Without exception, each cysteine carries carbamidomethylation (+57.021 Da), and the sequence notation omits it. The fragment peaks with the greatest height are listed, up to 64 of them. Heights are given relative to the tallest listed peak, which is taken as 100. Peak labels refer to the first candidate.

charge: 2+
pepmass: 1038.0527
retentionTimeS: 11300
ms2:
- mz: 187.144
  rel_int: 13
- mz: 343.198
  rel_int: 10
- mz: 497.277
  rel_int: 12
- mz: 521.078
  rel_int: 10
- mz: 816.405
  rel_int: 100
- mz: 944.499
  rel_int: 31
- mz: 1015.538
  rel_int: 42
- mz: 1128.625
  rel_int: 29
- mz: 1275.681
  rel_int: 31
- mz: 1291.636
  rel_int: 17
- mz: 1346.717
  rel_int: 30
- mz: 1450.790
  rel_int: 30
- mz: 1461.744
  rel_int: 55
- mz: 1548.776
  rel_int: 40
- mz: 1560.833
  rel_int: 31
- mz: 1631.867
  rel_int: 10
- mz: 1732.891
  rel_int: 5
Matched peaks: y7 (816.41), y8 (944.50), y9 (1015.54), y10 (1128.63), y11 (1275.68), y12 (1346.72), y13 (1461.74), y14 (1560.83), y15 (1631.87), y16 (1732.89), b3 (343.20), b5-H2O (497.28), a2 (187.14)
Putative peptide: TLQTAVDAFLAKPNDETLK, confident
PTMs: none
Calculated monoisotopic mass: 2074.0946 Da
Precursor mass error: -1.8 ppm
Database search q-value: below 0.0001

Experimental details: The sample was obtained from Pseudomonas putida KT2440. Recorded for this sample: strain: PaW85 (KT2440 isogenic); material: whole cells; genotype: rluA deletion; medium: M9 glucose + casamino acids; time: mid-log phase. The proteins underwent trypsin digestion. The data come from LTQ Orbitrap XL.